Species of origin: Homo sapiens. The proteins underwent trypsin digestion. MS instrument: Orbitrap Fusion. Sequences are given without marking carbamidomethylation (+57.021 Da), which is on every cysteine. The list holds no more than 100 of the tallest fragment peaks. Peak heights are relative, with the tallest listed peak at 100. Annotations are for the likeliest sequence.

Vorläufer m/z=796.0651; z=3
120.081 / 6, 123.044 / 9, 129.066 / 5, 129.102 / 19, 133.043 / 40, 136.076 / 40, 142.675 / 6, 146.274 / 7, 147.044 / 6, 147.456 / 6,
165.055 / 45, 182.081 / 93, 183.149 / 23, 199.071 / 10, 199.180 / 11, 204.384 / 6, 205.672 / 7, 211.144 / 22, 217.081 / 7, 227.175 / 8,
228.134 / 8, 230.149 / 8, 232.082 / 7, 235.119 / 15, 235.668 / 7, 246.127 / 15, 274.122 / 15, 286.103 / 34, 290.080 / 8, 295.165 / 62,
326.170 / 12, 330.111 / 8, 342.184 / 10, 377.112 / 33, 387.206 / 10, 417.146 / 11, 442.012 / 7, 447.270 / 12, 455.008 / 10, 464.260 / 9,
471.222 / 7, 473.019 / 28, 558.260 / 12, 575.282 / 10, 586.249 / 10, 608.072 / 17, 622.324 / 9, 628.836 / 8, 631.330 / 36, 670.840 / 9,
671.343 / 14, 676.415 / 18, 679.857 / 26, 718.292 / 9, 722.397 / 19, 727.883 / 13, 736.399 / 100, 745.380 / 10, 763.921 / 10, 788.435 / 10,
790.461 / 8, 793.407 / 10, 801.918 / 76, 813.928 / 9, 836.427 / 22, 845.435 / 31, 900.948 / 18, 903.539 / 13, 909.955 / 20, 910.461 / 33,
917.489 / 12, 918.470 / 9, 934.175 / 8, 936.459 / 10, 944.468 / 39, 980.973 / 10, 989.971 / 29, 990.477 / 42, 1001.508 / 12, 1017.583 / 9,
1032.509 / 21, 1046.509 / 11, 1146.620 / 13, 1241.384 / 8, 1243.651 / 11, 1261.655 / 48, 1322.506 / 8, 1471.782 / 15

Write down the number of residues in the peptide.
Residue count: 20.

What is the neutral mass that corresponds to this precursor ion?
Using (m/z − 1.00728) × 3, the mass is 2385.173 Da.

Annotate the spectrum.
imm C(cam) 133.043, imm Y 136.076, y1 182.081, int. PL-CO 183.149, int. SE-H2O 199.071, int. LL-CO 199.180, int. PL 211.144, int. SE 217.081, int. LL 227.175, int. NL 228.134, b2 230.149, int. PH 235.119, int. CL-CO 246.127, int. CL 274.122, int. EC 290.080, y2 295.165, int. DPL 326.170, int. PLM 342.184, int. SEC 377.112, int. CLL 387.206, int. PHLV 447.270, b4 464.260, int. NLNE 471.222, int. PLMSE 558.260, b11-H2O++ 622.324, b11++ 631.330, b12-NH3++ 671.343, b6 676.415, b12++ 679.857, int. PLMSEC 718.292, b13-NH3++ 727.883, b13++ 736.399, b7 790.461, b14-NH3++ 793.407, b14++ 801.918, b15-H2O++ 836.427, b15++ 845.435, b16-H2O++ 900.948, b8 903.539, b16++ 909.955, b16++ 13C 910.461, b17-H2O++ 980.973, b17++ 989.971, b17++ 13C 990.477, b9 1017.583, b18++ 1046.509, b10 1146.620, b11-H2O 1243.651, b11 1261.655, b13 1471.782

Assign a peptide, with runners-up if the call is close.
KTPHLVNLNEDPLMSECLLY
Est. probability: 99%
Alternatives: none

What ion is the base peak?
The peak at m/z 736.399 comes from b13++, that is, the first 13 residues (KTPHLVNLNEDPL), charge 2+.

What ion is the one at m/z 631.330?
Peak at m/z 631.330, assigned b11++: the first 11 residues (KTPHLVNLNED), charge 2+.

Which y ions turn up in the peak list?
y1 and y2.

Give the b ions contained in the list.
b2, b4, b6, b7, b8, b9, b10, b11, b12, b13, b14, b15, b16, b17 and b18.